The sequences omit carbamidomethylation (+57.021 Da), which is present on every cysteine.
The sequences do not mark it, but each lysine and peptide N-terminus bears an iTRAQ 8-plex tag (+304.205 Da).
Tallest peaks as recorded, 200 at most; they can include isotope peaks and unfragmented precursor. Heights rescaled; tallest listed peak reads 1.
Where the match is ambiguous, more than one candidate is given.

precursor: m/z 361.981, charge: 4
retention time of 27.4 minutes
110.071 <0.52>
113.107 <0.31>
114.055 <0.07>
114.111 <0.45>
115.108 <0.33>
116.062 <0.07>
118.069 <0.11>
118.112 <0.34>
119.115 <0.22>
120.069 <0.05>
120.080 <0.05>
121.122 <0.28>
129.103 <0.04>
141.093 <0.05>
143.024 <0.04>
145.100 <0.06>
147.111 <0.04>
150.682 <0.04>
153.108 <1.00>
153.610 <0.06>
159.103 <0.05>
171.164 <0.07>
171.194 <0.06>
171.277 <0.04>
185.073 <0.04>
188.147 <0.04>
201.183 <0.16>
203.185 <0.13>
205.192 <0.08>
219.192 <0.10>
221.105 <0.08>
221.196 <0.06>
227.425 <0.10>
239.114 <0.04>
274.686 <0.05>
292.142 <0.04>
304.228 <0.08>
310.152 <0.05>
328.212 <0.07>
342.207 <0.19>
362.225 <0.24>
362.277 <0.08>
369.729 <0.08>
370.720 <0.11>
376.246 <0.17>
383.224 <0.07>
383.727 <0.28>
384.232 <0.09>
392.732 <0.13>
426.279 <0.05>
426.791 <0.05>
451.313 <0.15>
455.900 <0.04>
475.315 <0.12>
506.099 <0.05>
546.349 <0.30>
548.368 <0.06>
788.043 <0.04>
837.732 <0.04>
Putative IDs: {"AVAHTLPK": 0.99}
Modified residues: only the fixed ones; Share of listed intensity explained: 51%; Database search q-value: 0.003
Peak labels: 451.313 = y1, 548.368 = y2, 274.686 = y2^2+, 376.246 = b1, 475.315 = b2, 546.349 = b3, 342.207 = b4^2+, 392.732 = b5^2+, 383.727 = b5-H2O^2+, 110.071 = immonium H, 113.107 = reporter, 114.111 = reporter, 115.108 = reporter, 118.112 = reporter, 119.115 = reporter, 121.122 = reporter, 384.232 = b5-H2O^2+ isotope

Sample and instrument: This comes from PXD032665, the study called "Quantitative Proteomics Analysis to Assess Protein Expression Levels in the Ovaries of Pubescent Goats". Sample source (organism): Capra hircus. Sample conditions: strain: Anhui white goat; material: ovary; itraq mix: prepubertal and pubertal ovaries. Digest: trypsin. The peptides were measured on Q Exactive HF.